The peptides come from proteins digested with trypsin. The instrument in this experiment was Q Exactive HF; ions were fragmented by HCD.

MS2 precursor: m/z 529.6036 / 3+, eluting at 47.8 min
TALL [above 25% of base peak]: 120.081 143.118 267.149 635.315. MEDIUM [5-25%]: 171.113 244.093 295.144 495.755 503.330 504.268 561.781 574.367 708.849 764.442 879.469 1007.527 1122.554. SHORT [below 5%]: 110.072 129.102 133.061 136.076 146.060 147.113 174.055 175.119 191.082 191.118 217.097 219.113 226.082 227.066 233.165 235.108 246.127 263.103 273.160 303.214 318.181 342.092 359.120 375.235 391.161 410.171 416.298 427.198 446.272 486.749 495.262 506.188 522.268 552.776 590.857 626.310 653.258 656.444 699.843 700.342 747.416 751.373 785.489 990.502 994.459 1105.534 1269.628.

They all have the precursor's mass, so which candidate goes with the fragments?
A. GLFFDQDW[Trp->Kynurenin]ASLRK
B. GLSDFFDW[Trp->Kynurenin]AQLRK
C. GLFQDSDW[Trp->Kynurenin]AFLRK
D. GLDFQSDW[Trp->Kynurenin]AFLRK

Answer A: GLFFDQDW[Trp->Kynurenin]ASLRK.

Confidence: 90%
Peak labels:
m/z 120.081: Imm-F
m/z 143.118: a2
m/z 635.315: y10²⁺
m/z 267.149: FF-CO internal
m/z 561.781: y9²⁺
m/z 708.849: y11²⁺
m/z 574.367: y5
m/z 764.442: y6
m/z 879.469: y7
m/z 503.330: y4
m/z 1122.554: y9
m/z 171.113: b2
m/z 495.755: y8-NH3²⁺
m/z 504.268: y8²⁺
m/z 1007.527: y8
m/z 244.093: DQ internal
m/z 295.144: FF internal
m/z 410.171: FFD internal
m/z 495.262: y8-H2O²⁺
m/z 626.310: y10-H2O²⁺
m/z 359.120: DQD internal
m/z 263.103: FD internal
m/z 318.181: b3
m/z 552.776: y9-H2O²⁺
m/z 416.298: y3
m/z 303.214: y2
m/z 129.102: y1-H2O
m/z 990.502: y8-NH3
m/z 147.113: y1
m/z 506.188: FDQD internal
m/z 747.416: y6-NH3
m/z 235.108: FD-CO internal
m/z 700.342: y11-NH3²⁺
m/z 699.843: y11-H2O²⁺
m/z 391.161: FDQ internal
m/z 1105.534: y9-NH3
m/z 1269.628: y10